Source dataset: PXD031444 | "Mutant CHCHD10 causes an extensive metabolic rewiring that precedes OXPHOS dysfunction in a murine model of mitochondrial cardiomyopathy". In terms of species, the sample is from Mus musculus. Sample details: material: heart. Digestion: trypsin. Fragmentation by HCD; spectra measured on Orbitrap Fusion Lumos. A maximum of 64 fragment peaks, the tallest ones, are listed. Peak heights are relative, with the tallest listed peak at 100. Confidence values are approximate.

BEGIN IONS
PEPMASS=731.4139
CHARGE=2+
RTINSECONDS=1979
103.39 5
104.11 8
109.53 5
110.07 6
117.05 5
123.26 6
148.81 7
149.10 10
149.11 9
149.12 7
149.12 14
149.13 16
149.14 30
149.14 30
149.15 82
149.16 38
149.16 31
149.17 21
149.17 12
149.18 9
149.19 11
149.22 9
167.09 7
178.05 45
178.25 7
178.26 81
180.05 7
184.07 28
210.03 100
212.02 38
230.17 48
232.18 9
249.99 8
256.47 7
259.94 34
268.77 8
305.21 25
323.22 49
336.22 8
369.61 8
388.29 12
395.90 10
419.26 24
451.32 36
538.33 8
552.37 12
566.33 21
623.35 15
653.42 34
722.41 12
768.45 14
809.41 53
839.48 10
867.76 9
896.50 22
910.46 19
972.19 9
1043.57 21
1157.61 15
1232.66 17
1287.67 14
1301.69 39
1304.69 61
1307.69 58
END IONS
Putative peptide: (tmtpro)-NFGADTTK(tmtpro) (99%)
Modifications: a TMTpro tag on the N-terminus and a TMTpro tag on K8
Elemental formula: C52[13C]14H106N12[15N]4O20
Explained intensity: 23%
Cleavages seen: 7 of 7
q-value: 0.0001
Taxon: Mus musculus
Measured neutral mass: 1460.813 Da
Residues whose order the peaks leave open: none
Annotation: cleaved tag (305.21), b1 (419.26), y1 (451.32), a2 (538.33), y2 (552.37), b2 (566.33), b3 (623.35), y3 (653.42), parent-H2O++ (722.41), y4 (768.45), b5 (809.41), y5 (839.48), y6 (896.50), b6 (910.46), y7 (1043.57)